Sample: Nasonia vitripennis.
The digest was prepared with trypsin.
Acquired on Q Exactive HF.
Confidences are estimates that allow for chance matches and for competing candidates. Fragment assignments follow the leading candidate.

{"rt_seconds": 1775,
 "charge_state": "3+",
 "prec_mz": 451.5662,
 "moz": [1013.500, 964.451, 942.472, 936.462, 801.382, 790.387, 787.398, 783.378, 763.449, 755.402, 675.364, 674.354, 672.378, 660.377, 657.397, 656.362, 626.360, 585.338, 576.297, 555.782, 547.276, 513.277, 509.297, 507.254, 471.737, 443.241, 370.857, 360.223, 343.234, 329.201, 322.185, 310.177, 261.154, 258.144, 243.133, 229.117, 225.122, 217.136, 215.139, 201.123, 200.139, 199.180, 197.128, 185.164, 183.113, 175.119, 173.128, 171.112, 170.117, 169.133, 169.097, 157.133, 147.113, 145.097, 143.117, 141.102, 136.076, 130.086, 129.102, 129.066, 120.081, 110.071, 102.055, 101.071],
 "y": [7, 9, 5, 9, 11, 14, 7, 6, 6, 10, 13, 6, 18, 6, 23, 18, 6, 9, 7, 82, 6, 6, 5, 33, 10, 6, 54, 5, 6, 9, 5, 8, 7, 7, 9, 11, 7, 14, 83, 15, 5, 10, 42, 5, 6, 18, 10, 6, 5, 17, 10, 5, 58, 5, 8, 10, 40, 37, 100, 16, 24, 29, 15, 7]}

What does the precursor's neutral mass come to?
1351.677 Da; that is (m/z − 1.00728) times 3.

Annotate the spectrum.
y_1: 147.113
y_2: 310.177
y_7: 942.472
y_7^2: 471.737
y_8: 1013.500
y_8^2: 507.254
y_9^2: 555.782
y_9^3: 370.857
b_2: 243.133
y_1-18: 129.102
y_1-17: 130.086
y_9-17^2: 547.276
b_2-18: 225.122
a_1: 102.055
a_2: 215.139
imm. Y: 136.076

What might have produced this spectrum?
  EIPAERPYSYK (confidence 99%)